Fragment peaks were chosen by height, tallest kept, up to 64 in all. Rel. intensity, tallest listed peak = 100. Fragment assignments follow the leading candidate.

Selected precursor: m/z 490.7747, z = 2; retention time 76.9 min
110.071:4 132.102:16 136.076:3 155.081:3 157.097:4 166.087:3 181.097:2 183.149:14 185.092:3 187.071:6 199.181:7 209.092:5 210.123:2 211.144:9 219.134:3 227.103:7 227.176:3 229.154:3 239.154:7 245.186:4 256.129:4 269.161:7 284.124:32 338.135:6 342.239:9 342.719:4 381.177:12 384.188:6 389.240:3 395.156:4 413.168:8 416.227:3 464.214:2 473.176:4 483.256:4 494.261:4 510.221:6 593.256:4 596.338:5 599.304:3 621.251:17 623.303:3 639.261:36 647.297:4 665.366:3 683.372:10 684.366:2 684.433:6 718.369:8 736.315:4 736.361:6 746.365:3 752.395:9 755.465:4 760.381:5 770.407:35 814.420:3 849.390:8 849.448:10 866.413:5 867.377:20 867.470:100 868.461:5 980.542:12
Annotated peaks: 132.102: y1, 269.161: y2, 384.188: y3, 483.256: y4, 596.338: y5, 683.372: y6, 770.407: y7, 211.144: b2, 849.448: b8, 665.366: y6-18, 752.395: y7-18, 183.149: a2, 980.542: prec, 157.097: int PS-28, 185.092: int PS, 599.304: int PSSLVD, 110.071: immonium H
Leading candidate: IPSSLVDHL
Reliability: 99%
Molecular formula: C44H73N11O14 | Calculated monoisotopic mass: 979.5338 Da | Bonds covered: 7 of 8 | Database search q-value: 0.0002 | Taxon: Homo sapiens

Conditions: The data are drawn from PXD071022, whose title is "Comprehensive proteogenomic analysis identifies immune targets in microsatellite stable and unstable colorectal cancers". Sample origin: Homo sapiens. Digestion protocol: none (no protease). Mass spectrometer used: Orbitrap Ascend.